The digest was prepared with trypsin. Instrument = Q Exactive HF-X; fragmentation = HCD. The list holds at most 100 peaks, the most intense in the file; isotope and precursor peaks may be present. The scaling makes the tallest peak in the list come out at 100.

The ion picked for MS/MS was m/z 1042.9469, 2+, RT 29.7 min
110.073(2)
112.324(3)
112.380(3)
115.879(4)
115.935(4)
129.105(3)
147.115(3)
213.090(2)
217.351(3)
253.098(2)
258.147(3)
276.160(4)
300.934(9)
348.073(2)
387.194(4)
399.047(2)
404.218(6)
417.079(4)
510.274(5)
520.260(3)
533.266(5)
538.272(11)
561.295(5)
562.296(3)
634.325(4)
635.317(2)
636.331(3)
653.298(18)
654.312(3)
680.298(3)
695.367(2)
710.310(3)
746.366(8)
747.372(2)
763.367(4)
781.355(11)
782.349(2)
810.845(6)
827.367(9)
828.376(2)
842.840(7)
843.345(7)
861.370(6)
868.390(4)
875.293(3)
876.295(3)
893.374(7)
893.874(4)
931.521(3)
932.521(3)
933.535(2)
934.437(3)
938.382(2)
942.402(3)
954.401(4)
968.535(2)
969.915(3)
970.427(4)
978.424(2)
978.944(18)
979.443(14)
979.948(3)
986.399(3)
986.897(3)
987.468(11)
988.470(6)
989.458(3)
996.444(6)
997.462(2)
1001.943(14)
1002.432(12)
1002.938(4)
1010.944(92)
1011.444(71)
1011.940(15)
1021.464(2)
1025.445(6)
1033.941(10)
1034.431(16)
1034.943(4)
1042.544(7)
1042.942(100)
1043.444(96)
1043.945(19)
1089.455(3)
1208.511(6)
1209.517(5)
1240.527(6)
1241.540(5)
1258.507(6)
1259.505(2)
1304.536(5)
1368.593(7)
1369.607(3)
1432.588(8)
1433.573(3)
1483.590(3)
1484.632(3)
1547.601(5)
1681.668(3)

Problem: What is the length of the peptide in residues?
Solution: The peptide has 18 residues.

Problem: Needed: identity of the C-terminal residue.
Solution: K, lysine.

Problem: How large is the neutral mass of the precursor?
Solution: Computed: 2083.879 Da. Method: (m/z − 1.00728) × 2.

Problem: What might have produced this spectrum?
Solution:
* IGETHDGASQM(+15.99)DFM(+15.99)EQEK - 0.99

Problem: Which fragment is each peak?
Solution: y1 = 147.115 | y2 = 276.160 | y3 = 404.218 | y4 = 533.266 | y5 = 680.298 | y6 = 827.367 | y7 = 942.402 | y8 = 1089.455 | y10 = 1304.536 | y12 = 1432.588 | y13 = 1547.601 | y14²⁺ = 842.840 | y15²⁺ = 893.374 | y17²⁺ = 986.399 | b5 = 538.272 | b6 = 653.298 | b7 = 710.310 | b8 = 781.355 | b9 = 868.390 | b10 = 996.444 | b12 = 1258.507 | b15 = 1681.668 | y1-H2O = 129.105 | y2-H2O = 258.147 | y3-NH3 = 387.194 | y6-CH4SO = 763.367 | y12-CH4SO = 1368.593 | y14-CH4SO²⁺ = 810.845 | y15-CH4SO²⁺ = 861.370 | y17-CH4SO²⁺ = 954.401 | b5-H2O = 520.260 | b10-H2O = 978.424 | b12-H2O = 1240.527 | a5 = 510.274 | precursor-CH4SO²⁺ = 1010.944 | precursor-H2O²⁺ = 1033.941 | precursor-NH3²⁺ = 1034.431 | precursor²⁺ = 1042.942 | Imm-H = 110.073 | y6 iso1 = 828.376 | y14²⁺ iso1 = 843.345 | y15²⁺ iso1 = 893.874 | y17²⁺ iso1 = 986.897 | precursor-CH4SO²⁺ iso1 = 1011.444 | precursor-CH4SO²⁺ iso2 = 1011.940 | precursor²⁺ iso1 = 1043.444 | precursor²⁺ iso2 = 1043.945 | b12-H2O iso1 = 1241.540 | b12 iso1 = 1259.505 | y12-CH4SO iso1 = 1369.607

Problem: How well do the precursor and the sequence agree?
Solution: Using the theoretical m/z of 1042.9304, one obtains an error of +15.8 ppm.

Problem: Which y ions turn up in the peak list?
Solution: y1, y2, y3, y4, y5, y6, y7, y8, y10, y12, y13, y14, y15 and y17.